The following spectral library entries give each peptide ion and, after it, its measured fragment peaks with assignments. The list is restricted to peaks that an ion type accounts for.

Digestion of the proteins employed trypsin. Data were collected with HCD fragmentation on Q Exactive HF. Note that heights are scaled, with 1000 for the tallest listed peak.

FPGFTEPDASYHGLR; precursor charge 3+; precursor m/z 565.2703
1245.601 <83> y11
1144.543 <113> y10
1015.495 <1000> y9
918.445 <263> y8
891.388 <75> b8
803.419 <327> y7
732.377 <273> y6
725.344 <89> y13++
679.304 <65> b6
645.345 <237> y5
623.290 <50> y11++
532.241 <185> internal PGFTE
516.247 <272> y14+++
508.252 <690> y9++
499.246 <53> y9-H2O++
482.284 <369> y4
402.212 <178> y7++
366.694 <86> y6++
345.225 <312> y3
323.176 <67> y5++
306.147 <118> internal GFT
302.151 <179> b3
288.202 <75> y2
288.135 <162> internal GFT-H2O
284.125 <52> internal PDA
245.129 <112> b2
241.645 <169> y4++
231.099 <70> internal TE
217.134 <225> a2
213.087 <193> internal PD
205.097 <88> internal GF
203.103 <132> internal TE-CO
185.092 <87> internal PD-CO
177.103 <193> internal GF-CO
175.119 <269> y1
159.077 <80> internal AS
155.082 <354> internal PG
136.076 <247> imm. Y
120.081 <606> imm. F
110.072 <189> imm. H
Est. probability: 99%

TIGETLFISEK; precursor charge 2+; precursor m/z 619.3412
1023.536 <367> y9
1005.529 <31> y9-H2O
966.514 <27> y8
837.473 <67> y7
736.424 <35> y6
623.340 <80> y5
476.272 <74> y4
401.205 <37> b4
383.193 <31> b4-H2O
373.206 <12> a4
363.188 <106> y3
362.210 <17> internal TLF
288.120 <32> internal GET
276.156 <11> y2
272.161 <27> b3
270.109 <17> internal GET-H2O
261.160 <16> internal LF
258.144 <16> y2-H2O
233.167 <13> internal LF-CO
215.139 <117> b2
197.128 <14> b2-H2O
187.144 <1000> a2
187.072 <12> internal GE
171.113 <17> internal IG
159.076 <19> internal GE-CO
147.113 <38> y1
143.118 <33> internal IG-CO
130.087 <17> y1-NH3
129.103 <37> y1-H2O
120.081 <46> imm. F
Est. probability: 99%

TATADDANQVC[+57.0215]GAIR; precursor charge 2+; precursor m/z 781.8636
1390.635 <301> y13
1289.590 <552> y12
1218.554 <892> y11
1201.515 <119> y11-NH3
1103.523 <625> y10
988.498 <574> y9
917.464 <739> y8
900.445 <130> y8-NH3
803.417 <441> y7
786.388 <122> y7-NH3
675.363 <649> y6
628.260 <94> b7-H2O
576.296 <830> y5
557.217 <136> b6-H2O
442.199 <105> b5-H2O
416.262 <375> y4
403.145 <118> internal TADD
359.242 <131> y3
327.168 <205> b4-H2O
302.097 <186> internal ADD
288.204 <197> y2
288.119 <172> internal TAD
274.141 <304> b3
256.131 <311> b3-H2O
175.119 <716> y1
173.092 <1000> b2
155.082 <95> b2-H2O
145.098 <557> a2
Est. probability: 99%

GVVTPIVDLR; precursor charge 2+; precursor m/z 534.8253
912.555 <181> y8
813.483 <364> y7
712.435 <1000> y6
695.406 <45> y6-NH3
615.385 <120> y5
502.298 <177> y4
425.242 <66> internal PIVD
407.243 <35> y7++
403.229 <38> y3
357.219 <145> b4
356.722 <242> y6++
339.203 <28> b4-H2O
312.192 <30> internal TPI
310.215 <27> internal PIV
288.204 <643> y2
271.179 <25> y2-NH3
256.168 <179> b3
211.144 <145> internal PI
201.124 <235> internal VT
199.110 <27> internal TP
183.150 <149> internal PI-CO
183.114 <36> internal VT-H2O
175.119 <179> y1
173.129 <118> internal VT-CO
171.113 <46> internal TP-CO
158.093 <33> y1-NH3
157.098 <199> b2
129.103 <267> a2
Est. probability: 99%